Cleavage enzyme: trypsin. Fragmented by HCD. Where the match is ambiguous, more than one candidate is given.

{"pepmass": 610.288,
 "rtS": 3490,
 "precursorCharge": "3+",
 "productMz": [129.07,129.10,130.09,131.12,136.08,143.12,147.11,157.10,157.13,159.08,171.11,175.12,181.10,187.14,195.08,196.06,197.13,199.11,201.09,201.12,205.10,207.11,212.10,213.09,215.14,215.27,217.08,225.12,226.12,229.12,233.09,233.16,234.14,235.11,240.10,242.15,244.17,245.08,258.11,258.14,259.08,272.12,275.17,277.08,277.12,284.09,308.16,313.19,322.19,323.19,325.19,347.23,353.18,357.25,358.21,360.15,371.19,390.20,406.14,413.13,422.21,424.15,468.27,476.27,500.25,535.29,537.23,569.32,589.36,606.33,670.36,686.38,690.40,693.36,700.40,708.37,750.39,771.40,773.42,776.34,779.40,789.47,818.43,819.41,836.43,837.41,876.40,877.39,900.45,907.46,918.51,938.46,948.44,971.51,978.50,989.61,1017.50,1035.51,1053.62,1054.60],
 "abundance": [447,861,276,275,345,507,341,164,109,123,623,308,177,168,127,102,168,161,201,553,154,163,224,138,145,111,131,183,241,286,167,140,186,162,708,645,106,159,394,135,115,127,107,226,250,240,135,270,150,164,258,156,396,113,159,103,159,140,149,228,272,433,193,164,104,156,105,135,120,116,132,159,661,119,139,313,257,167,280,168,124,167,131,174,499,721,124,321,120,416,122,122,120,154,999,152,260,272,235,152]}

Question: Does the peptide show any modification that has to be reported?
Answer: Yes. The peptide carries the following: oxidation on M6 and oxidation on M14.

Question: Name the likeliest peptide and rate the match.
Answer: EQIFEM(ox)PTSGSAIM(ox)QK 99%

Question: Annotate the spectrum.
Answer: 147.11 is y1 +K | 275.17 is y2 +Q | 422.21 is y3 +M(ox) | 535.29 is y4 +I | 606.33 is y5 +A | 693.36 is y6 +S | 750.39 is y7 +G | 837.41 is y8 +S | 938.46 is y9 +T | 1035.51 is y10 +P | 258.11 is b2 +EQ | 371.19 is b3 +I | 129.10 is y1-H2O | 130.09 is y1-NH3 | 258.14 is y2-NH3 | 358.21 is y3-CH4SO | 686.38 is y7-CH4SO | 773.42 is y8-CH4SO | 971.51 is y10-CH4SO | 1017.50 is y10-H2O | 240.10 is b2-H2O | 353.18 is b3-H2O | 500.25 is b4-H2O | 390.20 is internal IFE | 406.14 is internal FEM(ox)-H2O | 424.15 is internal FEM(ox) | 537.23 is internal IFEM(ox)
Looks chimeric with: EGDEVTLEISK, 2+, precursor 610.31. Ions: 234.14 is y2 | 347.23 is y3 | 476.27 is y4 | 589.36 is y5 | 690.40 is y6 | 789.47 is y7 | 918.51 is y8